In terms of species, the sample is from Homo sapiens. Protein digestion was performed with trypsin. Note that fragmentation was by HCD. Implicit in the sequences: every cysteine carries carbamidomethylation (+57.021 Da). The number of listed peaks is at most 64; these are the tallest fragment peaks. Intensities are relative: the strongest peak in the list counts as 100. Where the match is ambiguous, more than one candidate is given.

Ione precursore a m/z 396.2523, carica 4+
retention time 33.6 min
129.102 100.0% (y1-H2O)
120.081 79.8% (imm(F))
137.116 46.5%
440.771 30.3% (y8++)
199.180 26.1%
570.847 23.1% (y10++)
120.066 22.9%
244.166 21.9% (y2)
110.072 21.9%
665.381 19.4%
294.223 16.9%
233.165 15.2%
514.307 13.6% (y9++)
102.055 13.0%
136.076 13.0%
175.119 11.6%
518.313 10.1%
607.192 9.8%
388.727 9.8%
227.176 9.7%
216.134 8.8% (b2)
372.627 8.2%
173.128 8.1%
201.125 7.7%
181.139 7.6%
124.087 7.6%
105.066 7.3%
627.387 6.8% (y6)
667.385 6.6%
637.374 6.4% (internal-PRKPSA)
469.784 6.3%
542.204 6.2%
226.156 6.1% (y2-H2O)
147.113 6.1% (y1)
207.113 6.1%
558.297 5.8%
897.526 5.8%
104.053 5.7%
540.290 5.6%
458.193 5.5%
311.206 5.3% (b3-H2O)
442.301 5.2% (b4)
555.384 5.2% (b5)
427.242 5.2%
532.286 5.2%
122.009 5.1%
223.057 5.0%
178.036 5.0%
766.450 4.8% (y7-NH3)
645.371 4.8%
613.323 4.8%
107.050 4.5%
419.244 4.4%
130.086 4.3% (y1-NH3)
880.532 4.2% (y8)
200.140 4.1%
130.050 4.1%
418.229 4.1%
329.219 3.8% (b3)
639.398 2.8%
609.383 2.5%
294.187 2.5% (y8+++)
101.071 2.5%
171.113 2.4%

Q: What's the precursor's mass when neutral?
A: M = (m/z − 1.00728) × 4 = 1580.980 Da.

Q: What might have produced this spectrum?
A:
1. SKLILFPRKPSAPK (confident)

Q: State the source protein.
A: Large ribosomal subunit protein eL13 (RPL13, P26373), residues 122 to 135.

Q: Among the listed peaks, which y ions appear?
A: y1, y2, y6, y8, y9 and y10.